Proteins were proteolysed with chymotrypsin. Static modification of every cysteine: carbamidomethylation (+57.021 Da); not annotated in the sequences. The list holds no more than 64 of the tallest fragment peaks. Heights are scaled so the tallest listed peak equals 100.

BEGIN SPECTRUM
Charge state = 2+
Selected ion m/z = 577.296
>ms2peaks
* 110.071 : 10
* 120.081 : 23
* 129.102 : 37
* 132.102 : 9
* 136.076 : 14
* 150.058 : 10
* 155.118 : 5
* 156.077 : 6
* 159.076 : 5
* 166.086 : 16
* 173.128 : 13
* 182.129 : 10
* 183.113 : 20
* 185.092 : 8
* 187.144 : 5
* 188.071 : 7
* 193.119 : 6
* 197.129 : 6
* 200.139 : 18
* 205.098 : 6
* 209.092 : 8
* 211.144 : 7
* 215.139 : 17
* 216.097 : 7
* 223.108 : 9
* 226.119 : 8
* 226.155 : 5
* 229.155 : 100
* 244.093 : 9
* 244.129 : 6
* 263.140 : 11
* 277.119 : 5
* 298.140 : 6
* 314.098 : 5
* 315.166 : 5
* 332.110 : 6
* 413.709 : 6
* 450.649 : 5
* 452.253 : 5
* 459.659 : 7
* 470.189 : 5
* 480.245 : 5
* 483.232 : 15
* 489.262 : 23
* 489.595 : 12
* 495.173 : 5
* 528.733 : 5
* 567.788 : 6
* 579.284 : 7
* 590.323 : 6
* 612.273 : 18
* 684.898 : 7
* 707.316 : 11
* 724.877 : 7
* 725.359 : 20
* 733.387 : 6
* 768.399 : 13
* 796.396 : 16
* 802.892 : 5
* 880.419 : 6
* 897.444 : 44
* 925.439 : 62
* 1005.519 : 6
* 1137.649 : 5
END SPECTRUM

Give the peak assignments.
132.102 is y1; 229.155 is y2; 483.232 is b4; 612.273 is b5; 725.359 is b6; 796.396 is b7; 925.439 is b8; 211.144 is y2-H2O; 768.399 is a7; 897.444 is a8; 298.140 is internal AEP

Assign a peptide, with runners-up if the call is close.
RNPDELAEPL
Confidence in the match: 99%
Alternative assignments: none found

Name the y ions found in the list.
y1 and y2.

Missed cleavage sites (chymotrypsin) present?
The enzyme failed to cut after L6, giving a count of 1.